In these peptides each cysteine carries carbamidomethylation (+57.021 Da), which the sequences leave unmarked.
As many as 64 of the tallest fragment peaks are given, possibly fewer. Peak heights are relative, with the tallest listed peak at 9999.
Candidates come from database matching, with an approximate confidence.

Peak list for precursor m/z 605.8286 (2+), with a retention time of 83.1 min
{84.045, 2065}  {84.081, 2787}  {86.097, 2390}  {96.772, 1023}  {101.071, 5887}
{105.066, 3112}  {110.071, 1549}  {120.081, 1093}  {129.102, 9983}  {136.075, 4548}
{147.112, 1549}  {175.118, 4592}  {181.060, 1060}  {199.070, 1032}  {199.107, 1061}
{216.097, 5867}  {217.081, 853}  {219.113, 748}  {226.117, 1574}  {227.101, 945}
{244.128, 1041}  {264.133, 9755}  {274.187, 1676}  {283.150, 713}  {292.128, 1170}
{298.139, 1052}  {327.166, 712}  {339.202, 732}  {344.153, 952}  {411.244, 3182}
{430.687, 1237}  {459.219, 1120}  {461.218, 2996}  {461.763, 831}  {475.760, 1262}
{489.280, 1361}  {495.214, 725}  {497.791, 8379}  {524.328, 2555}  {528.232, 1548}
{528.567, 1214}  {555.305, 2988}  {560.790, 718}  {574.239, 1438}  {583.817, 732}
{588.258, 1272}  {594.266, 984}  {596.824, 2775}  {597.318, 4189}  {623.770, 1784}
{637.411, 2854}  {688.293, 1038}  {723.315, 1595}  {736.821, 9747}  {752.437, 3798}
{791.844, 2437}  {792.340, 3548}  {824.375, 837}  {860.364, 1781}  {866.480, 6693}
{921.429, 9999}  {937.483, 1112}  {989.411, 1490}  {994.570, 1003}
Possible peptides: {"TDKNDLLHVR": "confident"}
Modifications: none
Elemental formula: C51H87N17O17
Calculated monoisotopic mass: 1209.6466 Da
Precursor mass error: -3.2 ppm
Intensity explained: 36%
Cleavages seen: 9 of 9
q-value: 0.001
Specificity: one end was not made by the enzyme
Order not shown by the fragments: none
Peaks accounted for:
* 84.081 = Imm-K-NH3
* 86.097 = Imm-L/I
* 110.071 = Imm-H
* 175.118 = y(1)
* 199.070 = b(2)-H2O
* 217.081 = b(2)
* 274.187 = y(2)
* 327.166 = b(3)-H2O
* 411.244 = y(3)
* 459.219 = b(4)
* 489.280 = y(8)-NH3^2+
* 497.791 = y(8)^2+
* 524.328 = y(4)
* 555.305 = y(9)^2+
* 574.239 = b(5)
* 596.824 = precursor-H2O^2+
* 597.318 = precursor-NH3^2+
* 637.411 = y(5)
* 752.437 = y(6)
* 866.480 = y(7)
* 994.570 = y(8)

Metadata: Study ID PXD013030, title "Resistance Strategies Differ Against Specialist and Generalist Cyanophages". Conditions of this sample: organism: Synechococcus; treatment: cyanophage infection. The digesting enzyme was trypsin. Data were collected with HCD fragmentation on Q Exactive.